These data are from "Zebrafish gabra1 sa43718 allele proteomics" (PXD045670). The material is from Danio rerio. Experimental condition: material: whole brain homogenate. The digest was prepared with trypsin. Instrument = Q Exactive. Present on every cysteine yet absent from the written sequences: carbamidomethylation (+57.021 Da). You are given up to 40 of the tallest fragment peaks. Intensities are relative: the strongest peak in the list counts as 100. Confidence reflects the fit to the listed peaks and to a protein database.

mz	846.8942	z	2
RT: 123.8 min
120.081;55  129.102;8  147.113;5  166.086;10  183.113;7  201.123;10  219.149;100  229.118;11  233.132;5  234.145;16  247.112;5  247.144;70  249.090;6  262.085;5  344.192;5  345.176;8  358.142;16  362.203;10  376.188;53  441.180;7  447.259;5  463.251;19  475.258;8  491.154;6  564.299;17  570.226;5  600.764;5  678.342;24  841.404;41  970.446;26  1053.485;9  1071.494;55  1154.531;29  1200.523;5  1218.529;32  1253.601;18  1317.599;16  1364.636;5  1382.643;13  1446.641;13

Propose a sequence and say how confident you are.
FVEVM[+15.9949]TEYNTTQSK, secure, 99%

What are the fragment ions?
219.149,a(2)+
247.144,b(2)+
120.081,imm(F)
1071.494,y(9)+
376.188,b(3)+
841.404,y(7)+
1218.529,y(10)+
1154.531,y(10)-CH4SO+
970.446,y(8)+
678.342,y(6)+
463.251,y(4)+
1253.601,y(11)-CH4SO+
564.299,y(5)+
234.145,y(2)+
1317.599,y(11)+
1382.643,y(12)-CH4SO+
1446.641,y(12)+
229.118,internal VE
201.123,internal VE-CO
362.203,y(3)+
1053.485,y(9)-H2O+
129.102,y(1)-H2O+
475.258,b(4)+
345.176,y(3)-NH3+
249.090,internal M[+15.9949]T
147.113,y(1)+
447.259,a(4)+
344.192,y(3)-H2O+
600.764,y(10)-H2O++
247.112,internal VM[+15.9949]
1200.523,y(10)-H2O+

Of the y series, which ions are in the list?
y1, y2, y3, y4, y5, y6, y7, y8, y9, y10, y11 and y12.

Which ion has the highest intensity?
That's a(2)+ at m/z 219.149, in other words the first 2 residues (FV), charge 1+, minus CO.

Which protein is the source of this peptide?
Syntaxin-1B (stx1b, Q9I9P6), residues 126 to 139.